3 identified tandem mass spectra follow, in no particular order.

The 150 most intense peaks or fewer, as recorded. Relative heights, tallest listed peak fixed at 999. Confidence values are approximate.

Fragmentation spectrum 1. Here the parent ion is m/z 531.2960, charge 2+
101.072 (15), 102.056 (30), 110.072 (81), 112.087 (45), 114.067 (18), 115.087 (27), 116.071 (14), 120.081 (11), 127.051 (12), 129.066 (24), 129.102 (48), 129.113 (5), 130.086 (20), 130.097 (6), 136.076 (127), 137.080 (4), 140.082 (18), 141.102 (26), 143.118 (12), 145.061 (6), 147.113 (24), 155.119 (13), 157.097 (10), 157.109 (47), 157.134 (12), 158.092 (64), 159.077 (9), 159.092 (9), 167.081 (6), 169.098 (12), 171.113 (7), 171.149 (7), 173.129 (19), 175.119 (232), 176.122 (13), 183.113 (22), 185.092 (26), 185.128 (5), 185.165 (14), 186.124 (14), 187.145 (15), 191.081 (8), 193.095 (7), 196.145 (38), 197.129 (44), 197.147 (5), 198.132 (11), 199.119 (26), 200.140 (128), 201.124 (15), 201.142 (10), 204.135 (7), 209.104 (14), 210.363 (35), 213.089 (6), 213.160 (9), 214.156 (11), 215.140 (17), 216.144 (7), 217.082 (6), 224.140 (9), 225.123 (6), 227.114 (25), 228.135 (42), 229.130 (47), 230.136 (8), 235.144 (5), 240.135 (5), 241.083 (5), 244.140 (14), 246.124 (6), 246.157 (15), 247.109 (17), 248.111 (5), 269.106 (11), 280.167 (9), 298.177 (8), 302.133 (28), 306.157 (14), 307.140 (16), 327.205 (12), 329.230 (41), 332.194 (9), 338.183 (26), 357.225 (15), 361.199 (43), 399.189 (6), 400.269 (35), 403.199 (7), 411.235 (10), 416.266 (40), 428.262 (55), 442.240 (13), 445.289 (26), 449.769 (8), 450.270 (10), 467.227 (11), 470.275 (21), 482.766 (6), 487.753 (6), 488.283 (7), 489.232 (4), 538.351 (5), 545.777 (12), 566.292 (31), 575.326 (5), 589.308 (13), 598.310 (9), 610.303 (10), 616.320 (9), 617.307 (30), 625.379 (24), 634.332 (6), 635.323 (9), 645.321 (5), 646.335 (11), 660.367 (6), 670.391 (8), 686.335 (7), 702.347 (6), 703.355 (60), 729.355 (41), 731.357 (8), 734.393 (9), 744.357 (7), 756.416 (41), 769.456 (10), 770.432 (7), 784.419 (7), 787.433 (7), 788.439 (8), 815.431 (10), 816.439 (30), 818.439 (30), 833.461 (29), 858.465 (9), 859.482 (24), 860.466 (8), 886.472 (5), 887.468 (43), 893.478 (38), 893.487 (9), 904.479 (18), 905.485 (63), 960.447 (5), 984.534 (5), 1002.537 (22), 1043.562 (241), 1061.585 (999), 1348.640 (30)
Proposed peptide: RSIAW[Dioxidation]GIAR
ID confidence: 0.90
Molecular formula: C46H76N16O13; Share of listed intensity explained: 47%; Species: Bacillus subtilis; Neutral mass: 1060.577 Da; Stretches of unproven order: none
Ion assignments: 112.087 (immonium R-NH3) | 129.113 (a(1)) | 157.109 (y(1)-H2O) | 158.092 (y(1)-NH3) | 159.092 (immonium W) | 175.119 (y(1)) | 176.122 (y(1) 13C) | 227.114 (b(2)-NH3) | 229.130 (y(2)-NH3) | 230.136 (y(2)-NH3 13C) | 244.140 (b(2)) | 246.157 (y(2)) | 329.230 (a(3)) | 357.225 (b(3)) | 400.269 (a(4)) | 403.199 (internal IAW[Dioxidation]) | 411.235 (b(4)-NH3) | 416.266 (y(4)) | 428.262 (b(4)) | 617.307 (y(5)-NH3) | 634.332 (y(5)) | 646.335 (b(5)) | 686.335 (b(6)-NH3) | 703.355 (b(6)) | 788.439 (a(7)) | 816.439 (b(7)) | 859.482 (a(8)) | 887.468 (b(8)) | 905.485 (y(8)) | 1061.585 (precursor)

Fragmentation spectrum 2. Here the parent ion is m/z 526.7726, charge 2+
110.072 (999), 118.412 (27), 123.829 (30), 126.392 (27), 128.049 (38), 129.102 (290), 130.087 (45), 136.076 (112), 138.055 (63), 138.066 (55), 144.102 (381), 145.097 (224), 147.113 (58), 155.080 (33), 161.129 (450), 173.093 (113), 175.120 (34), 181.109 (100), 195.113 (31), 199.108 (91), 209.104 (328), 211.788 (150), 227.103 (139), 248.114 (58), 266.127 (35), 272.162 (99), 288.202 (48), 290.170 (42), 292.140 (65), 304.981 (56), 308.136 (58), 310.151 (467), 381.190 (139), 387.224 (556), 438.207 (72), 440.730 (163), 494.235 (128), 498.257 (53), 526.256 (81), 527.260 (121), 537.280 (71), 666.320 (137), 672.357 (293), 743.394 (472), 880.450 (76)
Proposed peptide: TAHAGVEPE[Methyl]K
ID confidence: 0.90
Molecular formula: C45H73N13O16; Share of listed intensity explained: 72%; Species: Bacillus subtilis; Neutral mass: 1051.531 Da; Stretches of unproven order: T1-A2
Ion assignments: 110.072 (immonium H) | 129.102 (y(1)-H2O) | 130.087 (y(1)-NH3) | 145.097 (a(2)) | 147.113 (y(1)) | 155.080 (b(2)-H2O) | 173.093 (b(2)) | 181.109 (internal AH-CO) | 199.108 (internal EP-CO) | 209.104 (internal AH) | 227.103 (internal EP) | 272.162 (y(2)-H2O) | 290.170 (y(2)) | 292.140 (b(3)-H2O) | 310.151 (b(3)) | 381.190 (b(4)) | 387.224 (y(3)) | 438.207 (b(5)) | 440.730 (y(8)++) | 498.257 (y(4)-H2O) | 537.280 (b(6)) | 666.320 (b(7)) | 672.357 (y(6)) | 743.394 (y(7)) | 880.450 (y(8))

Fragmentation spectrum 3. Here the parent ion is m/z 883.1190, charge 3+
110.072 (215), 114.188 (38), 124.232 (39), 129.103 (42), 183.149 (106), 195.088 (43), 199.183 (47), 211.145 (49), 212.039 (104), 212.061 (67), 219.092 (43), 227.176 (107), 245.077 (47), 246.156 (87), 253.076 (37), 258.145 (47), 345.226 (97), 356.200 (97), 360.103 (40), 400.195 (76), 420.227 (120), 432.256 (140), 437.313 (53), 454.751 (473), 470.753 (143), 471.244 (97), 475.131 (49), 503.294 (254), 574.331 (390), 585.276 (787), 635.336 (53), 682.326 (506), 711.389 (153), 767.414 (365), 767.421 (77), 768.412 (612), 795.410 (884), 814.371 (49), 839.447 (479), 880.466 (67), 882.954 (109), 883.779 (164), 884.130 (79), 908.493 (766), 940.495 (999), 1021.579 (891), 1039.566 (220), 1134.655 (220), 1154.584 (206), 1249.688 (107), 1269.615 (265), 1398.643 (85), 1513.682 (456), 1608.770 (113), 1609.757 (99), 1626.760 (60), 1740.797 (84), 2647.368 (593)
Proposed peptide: ARGDANPILLIDEDDVTAGHAASVGR[Methyl]
ID confidence: 0.85
Molecular formula: C111H183N35O40; Share of listed intensity explained: 86%; Species: Bacillus subtilis; Neutral mass: 2646.335 Da; Stretches of unproven order: A1-D4, A5-N6, G25-R26
Ion assignments: 110.072 (immonium H) | 183.149 (internal PI-CO) | 195.088 (internal GH) | 211.145 (internal PI) | 227.176 (internal IL) | 245.077 (internal DE) | 246.156 (y(2)) | 258.145 (internal ASV) | 345.226 (y(3)) | 356.200 (y(7)++) | 360.103 (internal DED) | 400.195 (b(4)) | 420.227 (y(9)++) | 432.256 (y(4)) | 437.313 (internal PILL) | 454.751 (b(9)++) | 470.753 (y(10)++) | 471.244 (internal LIDE) | 475.131 (internal DEDD) | 503.294 (y(5)) | 574.331 (y(6)) | 585.276 (b(6)) | 682.326 (b(7)) | 711.389 (y(7)) | 767.414 (a(8)) | 768.412 (y(8)) | 795.410 (b(8)) | 839.447 (y(9)) | 908.493 (b(9)) | 940.495 (y(10)) | 1021.579 (b(10)) | 1039.566 (y(11)) | 1134.655 (b(11)) | 1154.584 (y(12)) | 1249.688 (b(12)) | 1269.615 (y(13)) | 1398.643 (y(14)) | 1513.682 (y(15)) | 1608.770 (b(15)) | 1626.760 (y(16))

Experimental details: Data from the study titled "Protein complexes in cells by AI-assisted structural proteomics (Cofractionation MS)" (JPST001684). The sample derives from Bacillus subtilis subsp. subtilis str. 168. The peptides result from digestion with trypsin. Instrument for these spectra: Q Exactive.